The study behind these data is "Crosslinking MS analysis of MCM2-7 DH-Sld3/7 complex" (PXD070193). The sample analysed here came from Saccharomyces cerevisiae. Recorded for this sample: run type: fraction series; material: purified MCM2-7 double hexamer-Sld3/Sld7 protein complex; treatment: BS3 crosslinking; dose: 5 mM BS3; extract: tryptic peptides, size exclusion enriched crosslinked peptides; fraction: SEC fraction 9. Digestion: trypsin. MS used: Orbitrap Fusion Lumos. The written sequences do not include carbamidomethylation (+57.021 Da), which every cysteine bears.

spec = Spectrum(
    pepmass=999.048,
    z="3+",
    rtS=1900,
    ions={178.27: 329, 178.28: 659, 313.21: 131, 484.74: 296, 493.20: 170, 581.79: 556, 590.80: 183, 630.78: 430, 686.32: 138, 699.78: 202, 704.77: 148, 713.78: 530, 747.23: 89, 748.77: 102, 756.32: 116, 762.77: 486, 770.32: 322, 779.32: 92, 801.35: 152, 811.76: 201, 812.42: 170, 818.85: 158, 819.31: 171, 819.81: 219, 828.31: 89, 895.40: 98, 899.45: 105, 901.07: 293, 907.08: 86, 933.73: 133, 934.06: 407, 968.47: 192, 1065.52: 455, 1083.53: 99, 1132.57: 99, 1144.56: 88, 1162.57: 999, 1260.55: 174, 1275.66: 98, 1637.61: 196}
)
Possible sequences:
1) RREEDDS[+79.9663]DS[+79.9663]ENELPPS[+79.9663]SPQQHFR [moderate]
2) RREEDDS[+79.9663]DS[+79.9663]ENELPPSS[+79.9663]PQQHFR [very weak]
The doubt is over which residue is modified.
Taxon: Saccharomyces cerevisiae
Observed mass: 2994.122 Da
Fragment ions for the leading candidate: 313.21: b2, 484.74: y8-H3PO4²⁺, 493.20: b8-H3PO4²⁺, 581.79: y10-H3PO4²⁺, 630.78: y10²⁺, 686.32: b5, 747.23: b11²⁺, 762.77: b12-H3PO4²⁺, 801.35: b6, 811.76: b12²⁺, 812.42: y6, 819.31: b13-H3PO4²⁺, 819.81: b13-H3PO4²⁺ iso1, 899.45: y7, 968.47: y8-H3PO4, 1065.52: y9-H3PO4, 1162.57: y10-H3PO4, 1260.55: y10, 1275.66: y11-H3PO4, 1637.61: b13-H3PO4